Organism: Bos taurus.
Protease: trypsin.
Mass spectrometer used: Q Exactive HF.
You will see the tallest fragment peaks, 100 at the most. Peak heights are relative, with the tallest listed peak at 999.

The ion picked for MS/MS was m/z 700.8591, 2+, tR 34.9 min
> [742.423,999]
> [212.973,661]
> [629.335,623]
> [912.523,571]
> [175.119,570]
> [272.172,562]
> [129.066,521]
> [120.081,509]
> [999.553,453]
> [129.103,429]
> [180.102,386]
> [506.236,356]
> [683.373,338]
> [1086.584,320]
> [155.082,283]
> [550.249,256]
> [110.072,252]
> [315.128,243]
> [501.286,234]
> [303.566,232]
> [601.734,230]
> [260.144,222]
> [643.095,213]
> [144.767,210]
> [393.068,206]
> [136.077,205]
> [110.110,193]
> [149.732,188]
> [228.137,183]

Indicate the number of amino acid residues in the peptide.
Residues: 14.

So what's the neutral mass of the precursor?
Neutral mass = 2 × (m/z − 1.00728) = 1399.704 Da.

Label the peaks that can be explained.
b2+ 129.066, y1+ 175.119, y2+ 272.172, b4+ 315.128, y4+ 501.286, y5+ 629.335, y6+ 742.423, y8+ 912.523, y9+ 999.553, y10+ 1086.584

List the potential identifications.
GAADSSGLLQTQPR, confident, 99%